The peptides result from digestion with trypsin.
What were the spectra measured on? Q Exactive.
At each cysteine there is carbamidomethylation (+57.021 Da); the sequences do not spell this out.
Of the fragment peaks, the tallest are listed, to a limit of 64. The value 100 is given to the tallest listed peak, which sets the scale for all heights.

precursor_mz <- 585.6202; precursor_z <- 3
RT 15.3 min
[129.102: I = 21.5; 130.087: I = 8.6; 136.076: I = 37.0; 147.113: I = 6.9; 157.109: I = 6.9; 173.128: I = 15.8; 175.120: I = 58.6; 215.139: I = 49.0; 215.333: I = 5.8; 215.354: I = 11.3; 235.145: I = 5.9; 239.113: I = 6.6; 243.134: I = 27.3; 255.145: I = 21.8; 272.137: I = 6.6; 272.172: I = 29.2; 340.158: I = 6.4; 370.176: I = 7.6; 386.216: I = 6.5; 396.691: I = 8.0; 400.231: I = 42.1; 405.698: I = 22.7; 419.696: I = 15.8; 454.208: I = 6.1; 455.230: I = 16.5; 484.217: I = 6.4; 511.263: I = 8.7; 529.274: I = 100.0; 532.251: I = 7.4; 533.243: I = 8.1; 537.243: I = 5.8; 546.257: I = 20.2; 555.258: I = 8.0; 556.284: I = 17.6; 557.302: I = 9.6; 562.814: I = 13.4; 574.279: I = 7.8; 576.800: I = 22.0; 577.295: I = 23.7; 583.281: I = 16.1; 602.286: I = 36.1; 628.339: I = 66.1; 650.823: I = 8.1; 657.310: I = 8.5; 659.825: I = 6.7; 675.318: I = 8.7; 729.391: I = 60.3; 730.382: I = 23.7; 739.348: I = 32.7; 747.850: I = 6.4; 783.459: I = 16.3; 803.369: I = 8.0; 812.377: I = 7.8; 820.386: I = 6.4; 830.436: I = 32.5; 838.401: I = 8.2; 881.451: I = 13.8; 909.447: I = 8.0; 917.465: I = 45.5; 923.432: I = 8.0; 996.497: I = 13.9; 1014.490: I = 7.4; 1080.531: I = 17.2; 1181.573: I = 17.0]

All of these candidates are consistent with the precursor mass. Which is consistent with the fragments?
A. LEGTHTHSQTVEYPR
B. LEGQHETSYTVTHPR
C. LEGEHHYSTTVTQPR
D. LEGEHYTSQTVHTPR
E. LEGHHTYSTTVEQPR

Answer: E

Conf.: confident
Peak identities:
136.08,immonium Y
157.11,y1-H2O
175.12,y1
215.14,a2
239.11,int HT
243.13,b2
255.15,y2-NH3
272.17,y2
400.23,y3
419.70,b7²⁺
454.21,b8-H2O²⁺
511.26,y4-H2O
529.27,y4
532.25,y9-NH3²⁺
555.26,b10-H2O²⁺
574.28,b5
628.34,y5
650.82,y11-H2O²⁺
657.31,b6-H2O
659.83,y11²⁺
675.32,b6
729.39,y6
747.85,y13-H2O²⁺
812.38,y14-H2O²⁺
820.39,b7-H2O
830.44,y7
917.47,y8
1080.53,y9
1181.57,y10